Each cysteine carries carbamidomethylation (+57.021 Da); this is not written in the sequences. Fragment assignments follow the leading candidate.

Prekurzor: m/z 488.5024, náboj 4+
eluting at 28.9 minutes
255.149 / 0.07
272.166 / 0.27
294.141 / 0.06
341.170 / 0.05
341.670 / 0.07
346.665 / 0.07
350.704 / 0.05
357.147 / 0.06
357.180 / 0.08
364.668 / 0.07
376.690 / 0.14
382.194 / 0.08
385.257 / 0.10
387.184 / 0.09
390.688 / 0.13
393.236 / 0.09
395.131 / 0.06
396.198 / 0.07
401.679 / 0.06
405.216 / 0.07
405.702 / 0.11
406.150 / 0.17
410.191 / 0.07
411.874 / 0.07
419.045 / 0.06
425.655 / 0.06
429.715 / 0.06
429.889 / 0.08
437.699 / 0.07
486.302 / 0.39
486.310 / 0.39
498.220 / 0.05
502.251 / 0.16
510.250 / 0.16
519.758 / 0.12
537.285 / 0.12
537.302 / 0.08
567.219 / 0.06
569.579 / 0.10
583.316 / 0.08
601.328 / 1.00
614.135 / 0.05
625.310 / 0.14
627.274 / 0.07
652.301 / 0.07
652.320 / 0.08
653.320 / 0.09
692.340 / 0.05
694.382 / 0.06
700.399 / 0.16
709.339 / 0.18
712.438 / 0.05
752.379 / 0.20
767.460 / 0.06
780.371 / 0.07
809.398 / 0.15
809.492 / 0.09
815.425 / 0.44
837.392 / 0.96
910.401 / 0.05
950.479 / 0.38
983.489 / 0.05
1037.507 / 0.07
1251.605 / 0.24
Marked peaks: y3 (385.257), y4 (486.302), y5 (601.328), y6 (700.399), y6^2 (350.704), y7 (815.425), b3 (393.236), b5 (537.285), b6 (652.320), b7 (709.339), b8 (780.371), b8^2 (390.688), b9 (837.392), b10 (950.479), b11 (1037.507), b13 (1251.605), y2-NH3 (255.149), y5-H2O (583.316), b7-NH3^2 (346.665), b9-H2O^2 (410.191), b11-H2O^2 (510.250), a8 (752.379), a9 (809.398)
Top candidate: RHVGSN[Deamidated]GAGLSVDVDTIPR, 98%
Mods: deamidation on N6
Theoretical neutral mass: 1949.9919 Da
Precursor mass error: -5.8 ppm
Cleavages seen: 13 of 18
Order not fixed by the main ion series: R1-V3, G4-S5, I17-R19

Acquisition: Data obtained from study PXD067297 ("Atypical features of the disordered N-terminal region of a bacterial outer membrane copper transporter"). Origin (species): Caulobacter vibrioides NA1000. The sample: strain: NA1000; medium: PYE. The protease used was trypsin. Tandem mass spectra were obtained on timsTOF Pro.